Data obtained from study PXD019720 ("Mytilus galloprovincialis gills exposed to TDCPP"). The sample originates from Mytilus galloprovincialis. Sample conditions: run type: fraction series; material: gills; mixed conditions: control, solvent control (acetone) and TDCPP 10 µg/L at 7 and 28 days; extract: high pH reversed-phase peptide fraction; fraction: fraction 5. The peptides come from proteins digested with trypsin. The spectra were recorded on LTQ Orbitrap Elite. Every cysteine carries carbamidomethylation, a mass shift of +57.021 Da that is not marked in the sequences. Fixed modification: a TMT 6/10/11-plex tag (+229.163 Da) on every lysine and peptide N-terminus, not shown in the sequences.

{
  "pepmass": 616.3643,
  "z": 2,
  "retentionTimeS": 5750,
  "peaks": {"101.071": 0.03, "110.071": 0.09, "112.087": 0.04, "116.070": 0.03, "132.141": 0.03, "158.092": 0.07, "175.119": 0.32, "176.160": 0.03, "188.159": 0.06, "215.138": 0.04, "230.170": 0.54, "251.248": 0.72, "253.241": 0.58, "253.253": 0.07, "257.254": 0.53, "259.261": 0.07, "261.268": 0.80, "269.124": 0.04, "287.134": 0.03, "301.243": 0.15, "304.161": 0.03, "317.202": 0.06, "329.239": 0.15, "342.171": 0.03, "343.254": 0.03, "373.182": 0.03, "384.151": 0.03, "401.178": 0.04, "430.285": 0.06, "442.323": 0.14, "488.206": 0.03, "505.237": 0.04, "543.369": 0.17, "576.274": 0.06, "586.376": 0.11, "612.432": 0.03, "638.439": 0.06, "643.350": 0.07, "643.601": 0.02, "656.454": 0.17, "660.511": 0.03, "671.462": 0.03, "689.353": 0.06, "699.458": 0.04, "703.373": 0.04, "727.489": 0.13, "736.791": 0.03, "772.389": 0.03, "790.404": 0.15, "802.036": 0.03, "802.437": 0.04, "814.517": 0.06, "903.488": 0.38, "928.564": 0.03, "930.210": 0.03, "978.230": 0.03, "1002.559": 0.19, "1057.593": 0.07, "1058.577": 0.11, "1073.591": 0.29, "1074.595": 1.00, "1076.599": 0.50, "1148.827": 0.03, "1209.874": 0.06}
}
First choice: VLTLASNER
Match probability: 99%
Chemical formula: C50[13C]4H95N14[15N]O17
Precursor mass error: +0.5 ppm
Bonds covered: 8 of 8
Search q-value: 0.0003
Precursor neutral mass: 1230.714 Da
Fragment assignments:
- 112.087: immonium R-NH3
- 158.092: y(1)-NH3
- 175.119: y(1)
- 230.170: whole tag
- 287.134: y(2)-NH3
- 301.243: a(1)
- 304.161: y(2)
- 329.239: b(1)
- 401.178: y(3)-NH3
- 442.323: b(2)
- 488.206: y(4)-NH3
- 505.237: y(4)
- 543.369: b(3)
- 576.274: y(5)
- 638.439: b(4)-H2O
- 656.454: b(4)
- 689.353: y(6)
- 727.489: b(5)
- 772.389: y(7)-H2O
- 790.404: y(7)
- 814.517: b(6)
- 903.488: y(8)
- 928.564: b(7)